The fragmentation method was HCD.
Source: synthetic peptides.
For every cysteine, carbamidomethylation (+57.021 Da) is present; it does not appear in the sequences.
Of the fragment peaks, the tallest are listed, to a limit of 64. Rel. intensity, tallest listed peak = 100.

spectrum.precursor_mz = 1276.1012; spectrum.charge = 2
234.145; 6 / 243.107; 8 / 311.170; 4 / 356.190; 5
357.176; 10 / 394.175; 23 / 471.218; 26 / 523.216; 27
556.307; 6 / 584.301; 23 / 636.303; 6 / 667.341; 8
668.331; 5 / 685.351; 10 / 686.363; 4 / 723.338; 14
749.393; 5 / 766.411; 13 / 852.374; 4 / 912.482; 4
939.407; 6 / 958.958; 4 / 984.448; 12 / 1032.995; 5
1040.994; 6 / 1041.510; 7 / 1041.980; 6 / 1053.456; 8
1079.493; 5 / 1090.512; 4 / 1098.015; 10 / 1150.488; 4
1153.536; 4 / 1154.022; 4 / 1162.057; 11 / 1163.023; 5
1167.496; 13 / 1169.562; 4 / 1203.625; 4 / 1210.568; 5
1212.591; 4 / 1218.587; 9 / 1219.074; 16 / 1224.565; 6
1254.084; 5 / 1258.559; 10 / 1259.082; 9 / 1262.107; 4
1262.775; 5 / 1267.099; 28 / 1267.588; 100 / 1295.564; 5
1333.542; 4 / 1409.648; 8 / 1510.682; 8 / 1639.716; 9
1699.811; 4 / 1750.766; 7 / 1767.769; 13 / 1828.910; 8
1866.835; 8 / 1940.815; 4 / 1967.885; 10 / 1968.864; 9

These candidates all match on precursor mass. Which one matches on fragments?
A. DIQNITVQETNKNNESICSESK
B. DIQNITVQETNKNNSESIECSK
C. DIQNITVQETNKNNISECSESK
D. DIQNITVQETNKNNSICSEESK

Answer: B, DIQNITVQETNKNNSESIECSK. Matches (b and y ions) = 23 for A, 28 for B, 22 for C and 24 for D.

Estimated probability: 99%
Ion assignments: 234.15 y2, 394.18 y3, 523.22 y4, 636.30 y5, 723.34 y6, 852.37 y7, 939.41 y8, 1053.46 y9, 1167.50 y10, 1295.56 y11, 1409.65 y12, 1510.68 y13, 1639.72 y14, 1767.77 y15, 1866.84 y16, 1967.89 y17, 984.45 y17²⁺, 1040.99 y18²⁺, 1098.02 y19²⁺, 1162.06 y20²⁺, 1218.59 y21²⁺, 357.18 b3, 471.22 b4, 584.30 b5, 685.35 b6, 912.48 b8, 1041.51 b9, 1699.81 b15, 1150.49 y10-NH3, 1750.77 y15-NH3, 1153.54 y20-NH3²⁺, 667.34 b6-H2O, 668.33 b6-NH3, 766.41 b7-H2O, 556.31 a5, 1267.10 precursor-H2O²⁺, 1267.59 precursor-NH3²⁺, 243.11 internal-QN, 356.19 internal-IQN